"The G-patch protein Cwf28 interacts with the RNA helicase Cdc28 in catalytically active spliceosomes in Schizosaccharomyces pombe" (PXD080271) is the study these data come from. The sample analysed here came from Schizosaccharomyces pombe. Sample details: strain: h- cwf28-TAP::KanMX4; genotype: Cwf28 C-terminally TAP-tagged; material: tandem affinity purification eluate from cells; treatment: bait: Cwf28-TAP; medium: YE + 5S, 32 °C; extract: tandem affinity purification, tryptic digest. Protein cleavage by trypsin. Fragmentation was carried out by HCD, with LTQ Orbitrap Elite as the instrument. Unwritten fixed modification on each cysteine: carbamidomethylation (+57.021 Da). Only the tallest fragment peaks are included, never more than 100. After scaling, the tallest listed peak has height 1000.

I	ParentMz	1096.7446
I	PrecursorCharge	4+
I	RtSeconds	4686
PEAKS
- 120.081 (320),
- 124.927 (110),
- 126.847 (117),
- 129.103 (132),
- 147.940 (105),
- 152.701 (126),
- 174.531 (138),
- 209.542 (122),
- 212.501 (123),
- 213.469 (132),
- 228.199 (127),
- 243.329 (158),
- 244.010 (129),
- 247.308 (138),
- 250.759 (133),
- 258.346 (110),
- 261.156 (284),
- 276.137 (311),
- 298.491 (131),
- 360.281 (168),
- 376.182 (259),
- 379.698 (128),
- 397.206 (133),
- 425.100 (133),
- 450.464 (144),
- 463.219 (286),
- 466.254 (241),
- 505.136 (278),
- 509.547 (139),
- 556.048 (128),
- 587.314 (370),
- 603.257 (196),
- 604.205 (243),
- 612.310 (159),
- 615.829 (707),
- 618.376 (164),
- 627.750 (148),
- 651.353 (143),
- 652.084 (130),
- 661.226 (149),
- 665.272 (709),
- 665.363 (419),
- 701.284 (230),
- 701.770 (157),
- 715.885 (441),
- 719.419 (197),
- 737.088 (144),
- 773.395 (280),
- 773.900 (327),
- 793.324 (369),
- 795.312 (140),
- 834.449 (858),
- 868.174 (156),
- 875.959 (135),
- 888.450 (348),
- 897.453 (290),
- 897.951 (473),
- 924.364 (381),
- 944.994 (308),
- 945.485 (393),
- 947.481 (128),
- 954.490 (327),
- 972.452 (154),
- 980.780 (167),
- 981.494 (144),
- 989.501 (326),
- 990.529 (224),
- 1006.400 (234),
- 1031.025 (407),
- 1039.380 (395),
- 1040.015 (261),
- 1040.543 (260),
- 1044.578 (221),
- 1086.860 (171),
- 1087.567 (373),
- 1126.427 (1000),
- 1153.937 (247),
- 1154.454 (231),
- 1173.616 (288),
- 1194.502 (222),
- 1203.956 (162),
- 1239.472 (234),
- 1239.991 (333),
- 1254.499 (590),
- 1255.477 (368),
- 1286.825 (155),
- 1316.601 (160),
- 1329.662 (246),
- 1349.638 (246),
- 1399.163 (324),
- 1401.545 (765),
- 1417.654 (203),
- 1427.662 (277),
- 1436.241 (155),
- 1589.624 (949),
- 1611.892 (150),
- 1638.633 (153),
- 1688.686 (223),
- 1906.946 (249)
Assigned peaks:
- y2, 261.156
- y3, 376.182
- y4, 463.219
- y6, 665.272
- y7, 793.324
- y8, 924.364
- y9, 1039.380
- y10, 1126.427
- y11, 1254.499
- y11++, 627.750
- y12, 1401.545
- y12++, 701.284
- y14, 1589.624
- y14++, 795.312
- y15, 1688.686
- y21++, 1203.956
- y22++, 1239.472
- b7, 719.419
- b8, 834.449
- b9++, 466.254
- b10, 1044.578
- b11, 1173.616
- b11++, 587.314
- b12++, 615.829
- b13++, 665.363
- b14++, 715.885
- b15++, 773.395
- b17++, 897.453
- b19++, 989.501
- y1-H2O, 129.103
- b17-H2O++, 888.450
- b18-H2O++, 944.994
- b18-NH3++, 945.485
- b20-H2O++, 1031.025
- b21-H2O++, 1087.567
- internal-ALDP, 397.206
- internal-CNDD, 505.136
- imm F, 120.081
- b15++ M+1, 773.900
- b17++ M+1, 897.951
Suggested sequence: LLHGNALDPLEGVTDFTIATICNDDVGMFQSDMQSDSDNK - 0.99
Modified residues: only the fixed ones; Precursor mass error: -2.8 ppm; Share of listed intensity explained: 59%; Protein match: Pre-mRNA-splicing factor cwf11 (cwf11, O94508); Location: 542-581; Measured neutral mass: 4382.949 Da